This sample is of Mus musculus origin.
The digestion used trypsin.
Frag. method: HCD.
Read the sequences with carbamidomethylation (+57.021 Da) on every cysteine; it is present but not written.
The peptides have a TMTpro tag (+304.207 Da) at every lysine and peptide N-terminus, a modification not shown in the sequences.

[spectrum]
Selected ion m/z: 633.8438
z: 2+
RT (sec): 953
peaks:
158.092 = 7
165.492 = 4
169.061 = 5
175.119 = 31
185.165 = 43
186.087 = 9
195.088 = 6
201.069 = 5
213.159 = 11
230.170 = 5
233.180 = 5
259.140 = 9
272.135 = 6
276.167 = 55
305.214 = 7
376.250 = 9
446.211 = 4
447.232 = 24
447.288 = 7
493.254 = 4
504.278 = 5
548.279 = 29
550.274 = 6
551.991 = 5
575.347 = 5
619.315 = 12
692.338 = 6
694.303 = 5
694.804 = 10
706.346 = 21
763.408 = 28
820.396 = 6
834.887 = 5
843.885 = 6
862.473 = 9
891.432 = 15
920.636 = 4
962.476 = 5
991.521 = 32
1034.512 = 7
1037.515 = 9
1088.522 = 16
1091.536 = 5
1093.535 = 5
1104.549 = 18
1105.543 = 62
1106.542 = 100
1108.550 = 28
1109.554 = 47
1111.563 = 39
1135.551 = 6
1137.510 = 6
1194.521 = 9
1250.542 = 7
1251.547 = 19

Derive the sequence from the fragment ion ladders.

In neutral form, the 2+ precursor at m/z 633.8438 has a mass of 1265.673 Da.

Series: y; read from: C-terminus; start: water plus a proton (19.018):
y1 175.119: +156.101 = R
y2 276.167: +101.048 = T
y4 504.278: +228.111 = a gap that could be D + L/I, or E + V, or M + P
y6 692.338: +188.060 = a gap that could be G + M, or S + T
y7 820.396: +128.058 = Q
y8 891.432: +71.036 = A
Taking the last y ion from MH+ leaves 375.25 = A with the terminal +304.21

The b series is read from the N-terminus and starts from a proton (1.007):
b1 376.250: +375.243 = A with the terminal +304.21
b2 447.288: +71.038 = A
b3 575.347: +128.059 = Q
b5 763.408: +188.061 = a gap that could be G + M, or S + T
b6 862.473: +99.065 = V
b7 991.521: +129.048 = E
What is left from the last b ion to MH+ less water: 257.15 = a gap that could be R + T

Putting the steps together: AAQ{188.061}VETR. This is not a full sequence.

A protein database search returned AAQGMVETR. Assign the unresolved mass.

GM weighs 188.062, for the gap of 188.061.
The peptide's calculated mass is 1265.672 Da.

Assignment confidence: 0.99
Annotated peaks: 158.092 (y1-NH3); 175.119 (y1); 259.140 (y2-NH3); 276.167 (y2); 305.214 (tag ion); 376.250 (b1); 447.288 (b2); 504.278 (y4); 575.347 (b3); 692.338 (y6); 763.408 (b5); 820.396 (y7); 862.473 (b6); 891.432 (y8); 991.521 (b7)